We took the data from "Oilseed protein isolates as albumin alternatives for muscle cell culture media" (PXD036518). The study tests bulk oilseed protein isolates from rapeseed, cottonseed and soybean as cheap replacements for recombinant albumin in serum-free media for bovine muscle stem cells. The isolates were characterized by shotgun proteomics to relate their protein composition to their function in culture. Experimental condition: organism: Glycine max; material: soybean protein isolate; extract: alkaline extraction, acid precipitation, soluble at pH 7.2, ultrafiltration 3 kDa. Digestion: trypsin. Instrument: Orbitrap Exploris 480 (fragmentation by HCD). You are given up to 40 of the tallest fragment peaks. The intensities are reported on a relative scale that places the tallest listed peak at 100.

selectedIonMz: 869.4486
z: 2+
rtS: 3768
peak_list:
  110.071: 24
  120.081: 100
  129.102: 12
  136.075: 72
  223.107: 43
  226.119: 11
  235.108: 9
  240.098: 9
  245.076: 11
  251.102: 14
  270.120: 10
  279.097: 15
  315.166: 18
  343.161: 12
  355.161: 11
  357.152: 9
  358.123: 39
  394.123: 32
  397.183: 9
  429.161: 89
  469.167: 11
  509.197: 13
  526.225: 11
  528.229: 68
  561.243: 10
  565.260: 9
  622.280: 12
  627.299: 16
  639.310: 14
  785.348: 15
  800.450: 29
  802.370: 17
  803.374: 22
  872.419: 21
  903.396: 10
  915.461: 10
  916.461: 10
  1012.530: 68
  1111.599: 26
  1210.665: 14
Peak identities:
429.16: b4
1012.53: y9
528.23: b5
358.12: b3
800.45: y7
1111.60: y10
627.30: b6
1210.67: y11
129.10: y1-H2O
Top candidate: [Acetyl]-ADEAVVVPDPTQIDVK
Confidence: 90%
PTMs: acetylation on the N-terminus; Molecular formula: C76H124N18O28; Mass error: -0.3 ppm; Bonds covered: 6 of 15; Residues whose order the peaks leave open: A1-E3, P8-D9, P10-K16